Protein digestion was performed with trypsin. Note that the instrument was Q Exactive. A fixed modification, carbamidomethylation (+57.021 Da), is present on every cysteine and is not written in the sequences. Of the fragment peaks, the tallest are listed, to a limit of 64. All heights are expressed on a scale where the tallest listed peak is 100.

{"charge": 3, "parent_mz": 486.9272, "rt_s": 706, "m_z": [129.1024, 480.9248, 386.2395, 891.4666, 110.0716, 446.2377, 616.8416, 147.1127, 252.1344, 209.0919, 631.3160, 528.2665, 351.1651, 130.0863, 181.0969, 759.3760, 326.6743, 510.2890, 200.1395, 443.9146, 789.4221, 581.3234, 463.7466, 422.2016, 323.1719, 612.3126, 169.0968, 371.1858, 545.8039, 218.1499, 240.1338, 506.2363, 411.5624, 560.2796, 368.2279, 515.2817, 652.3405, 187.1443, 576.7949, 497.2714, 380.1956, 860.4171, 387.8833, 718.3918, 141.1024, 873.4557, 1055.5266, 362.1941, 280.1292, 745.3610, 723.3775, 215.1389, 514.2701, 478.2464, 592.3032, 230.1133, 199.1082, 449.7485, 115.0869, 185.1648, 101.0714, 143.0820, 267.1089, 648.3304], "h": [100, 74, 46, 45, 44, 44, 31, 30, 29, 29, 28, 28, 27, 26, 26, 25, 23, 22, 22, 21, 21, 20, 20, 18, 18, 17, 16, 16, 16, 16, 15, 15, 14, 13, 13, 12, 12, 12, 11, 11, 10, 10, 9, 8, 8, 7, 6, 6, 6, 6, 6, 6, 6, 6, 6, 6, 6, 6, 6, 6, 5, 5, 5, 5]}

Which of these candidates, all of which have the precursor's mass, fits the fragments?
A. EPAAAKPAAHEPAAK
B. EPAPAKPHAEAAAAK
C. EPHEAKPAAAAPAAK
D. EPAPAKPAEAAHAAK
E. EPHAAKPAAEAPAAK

It's A: EPAAAKPAAHEPAAK.

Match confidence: 99%
Assigned peaks:
m/z 147.1127: y1
m/z 218.1499: y2
m/z 386.2395: y4
m/z 515.2817: y5
m/z 652.3405: y6
m/z 326.6743: y6(2+)
m/z 723.3775: y7
m/z 362.1941: y7(2+)
m/z 891.4666: y9
m/z 446.2377: y9(2+)
m/z 510.2890: y10(2+)
m/z 545.8039: y11(2+)
m/z 581.3234: y12(2+)
m/z 387.8833: y12(3+)
m/z 616.8416: y13(2+)
m/z 411.5624: y13(3+)
m/z 443.9146: y14(3+)
m/z 129.1024: y1-18
m/z 130.0863: y1-17
m/z 200.1395: y2-18
m/z 368.2279: y4-18
m/z 497.2714: y5-18
m/z 873.4557: y9-18
m/z 209.0919: b2-18
m/z 280.1292: b3-18
m/z 351.1651: b4-18
m/z 422.2016: b5-18
m/z 648.3304: b7-17
m/z 718.3918: b8-18
m/z 789.4221: b9-18
m/z 463.7466: b10-18(2+)
m/z 1055.5266: b11-18
m/z 528.2665: b11-18(2+)
m/z 576.7949: b12-18(2+)
m/z 612.3126: b13-18(2+)
m/z 199.1082: a2
m/z 480.9248: precursor-18(3+)
m/z 115.0869: AA-28 internal
m/z 141.1024: PA-28 internal
m/z 143.0820: AA internal
m/z 169.0968: PA internal
m/z 240.1338: PAA internal
m/z 267.1089: HE internal
m/z 506.2363: PAAHE internal
m/z 110.0716: imm(H)